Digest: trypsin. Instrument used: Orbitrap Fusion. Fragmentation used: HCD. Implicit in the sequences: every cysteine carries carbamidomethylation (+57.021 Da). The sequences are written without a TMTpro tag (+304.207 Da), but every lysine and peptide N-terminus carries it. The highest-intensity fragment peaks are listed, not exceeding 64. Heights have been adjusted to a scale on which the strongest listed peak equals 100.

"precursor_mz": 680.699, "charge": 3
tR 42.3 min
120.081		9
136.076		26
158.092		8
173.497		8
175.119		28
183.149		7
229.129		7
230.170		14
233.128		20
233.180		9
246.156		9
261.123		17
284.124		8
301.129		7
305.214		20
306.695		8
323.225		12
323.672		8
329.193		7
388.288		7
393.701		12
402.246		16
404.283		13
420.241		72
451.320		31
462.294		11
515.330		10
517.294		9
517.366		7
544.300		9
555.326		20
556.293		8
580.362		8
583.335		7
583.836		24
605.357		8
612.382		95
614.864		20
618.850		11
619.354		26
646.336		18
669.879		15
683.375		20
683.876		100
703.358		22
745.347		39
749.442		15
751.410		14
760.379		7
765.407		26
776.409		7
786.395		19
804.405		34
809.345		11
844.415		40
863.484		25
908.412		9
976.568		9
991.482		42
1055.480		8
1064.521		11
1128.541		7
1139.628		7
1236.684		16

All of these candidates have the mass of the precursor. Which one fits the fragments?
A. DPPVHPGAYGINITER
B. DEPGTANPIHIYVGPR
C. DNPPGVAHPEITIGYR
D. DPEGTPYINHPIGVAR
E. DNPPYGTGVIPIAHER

Pick D, DPEGTPYINHPIGVAR. How many b and y ions match? 3 for A, 9 for B, 2 for C, 18 for D and 2 for E.

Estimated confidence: 0.99
Fragment ions: 136.08: Imm-Y, 158.09: y1-NH3, 175.12: y1, 229.13: y2-NH3, 233.13: internal PY-CO, 246.16: y2, 261.12: internal PY, 284.12: internal PEG, 305.21: tag ion, 306.70: y6(2+), 402.25: y4, 420.24: b1, 515.33: y5, 517.29: b2, 612.38: y6, 618.85: y11(2+), 646.34: b3, 703.36: b4, 749.44: y7, 776.41: a5, 786.40: b5-H2O, 804.41: b5, 863.48: y8, 976.57: y9, 1064.52: b7, 1139.63: y10, 1236.68: y11